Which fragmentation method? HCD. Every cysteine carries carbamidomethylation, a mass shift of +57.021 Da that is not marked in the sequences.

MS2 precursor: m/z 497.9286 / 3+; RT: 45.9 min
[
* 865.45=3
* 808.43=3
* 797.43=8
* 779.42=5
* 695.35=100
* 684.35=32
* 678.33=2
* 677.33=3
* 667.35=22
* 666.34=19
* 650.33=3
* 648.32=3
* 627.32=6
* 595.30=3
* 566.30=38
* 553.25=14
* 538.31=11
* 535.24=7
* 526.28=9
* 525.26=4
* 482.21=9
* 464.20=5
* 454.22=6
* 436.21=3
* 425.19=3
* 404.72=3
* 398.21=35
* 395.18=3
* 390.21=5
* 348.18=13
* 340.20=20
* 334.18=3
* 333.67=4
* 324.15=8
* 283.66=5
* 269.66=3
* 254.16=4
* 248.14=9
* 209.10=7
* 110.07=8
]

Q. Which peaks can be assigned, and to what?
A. 340.20 y3, 526.28 y4, 627.32 y5, 684.35 y6, 797.43 y7, 254.16 b2, 398.21 b4, 248.14 b5(2+), 566.30 b6, 283.66 b6(2+), 695.35 b7, 348.18 b7(2+), 808.43 b8, 404.72 b8(2+), 865.45 b9, 666.34 y6-H2O, 333.67 y6-H2O(2+), 779.42 y7-H2O, 390.21 y7-H2O(2+), 677.33 b7-H2O, 538.31 a6, 667.35 a7, 209.10 int HA, 324.15 int WH, 395.18 int WHA, 425.19 int TWH, 482.21 int GTWH, 110.07 imm. H

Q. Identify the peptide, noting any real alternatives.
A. RPSGPAELGTWHAL, 0.99